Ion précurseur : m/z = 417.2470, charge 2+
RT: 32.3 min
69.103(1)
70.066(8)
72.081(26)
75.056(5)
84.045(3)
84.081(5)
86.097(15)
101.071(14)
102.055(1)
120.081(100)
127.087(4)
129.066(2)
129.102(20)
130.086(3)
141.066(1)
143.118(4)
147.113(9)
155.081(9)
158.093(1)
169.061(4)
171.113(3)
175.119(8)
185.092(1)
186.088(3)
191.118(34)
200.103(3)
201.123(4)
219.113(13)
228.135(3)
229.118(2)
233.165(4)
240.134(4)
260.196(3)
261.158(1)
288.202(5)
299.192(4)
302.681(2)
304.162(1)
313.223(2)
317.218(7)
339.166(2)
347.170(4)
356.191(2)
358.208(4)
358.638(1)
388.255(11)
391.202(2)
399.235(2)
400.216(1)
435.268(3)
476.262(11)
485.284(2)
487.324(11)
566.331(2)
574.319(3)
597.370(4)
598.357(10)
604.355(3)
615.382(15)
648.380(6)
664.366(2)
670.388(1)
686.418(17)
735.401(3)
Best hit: FAQVAGLK, secure
Modified residues: none
Monoisotopic mass: 832.4807 Da
Error: -1.5 ppm
Bond coverage: 7 of 7
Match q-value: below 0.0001
Protein match: 5'-Nucleotidase domain protein (Pden_2882, A1B622)
Position in protein: 435-442
Organism: Paracoccus denitrificans
Neutral mass: 832.479 Da
Ions assigned: 147.113 (y_1), 260.196 (y_2), 317.218 (y_3), 388.255 (y_4), 487.324 (y_5), 615.382 (y_6), 686.418 (y_7), 219.113 (b_2), 347.170 (b_3), 129.102 (y_1-H2O), 130.086 (y_1-NH3), 598.357 (y_6-NH3), 191.118 (a_2), 129.066 (AG internal), 143.118 (VA-CO internal), 171.113 (VA internal), 200.103 (AQ internal), 228.135 (QV internal), 356.191 (QVAG internal), 72.081 (imm. V), 84.045 (imm. Q-NH3), 84.081 (imm. K-NH3), 86.097 (imm. L/I), 101.071 (imm. Q), 120.081 (imm. F)

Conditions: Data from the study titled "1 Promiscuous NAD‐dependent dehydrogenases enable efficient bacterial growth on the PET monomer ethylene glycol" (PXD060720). Derived from Paracoccus denitrificans SD1. Recorded for this sample: material: cells. The digesting enzyme was trypsin. Mass spectrometer: Orbitrap Exploris 480. Fragmentation method: HCD.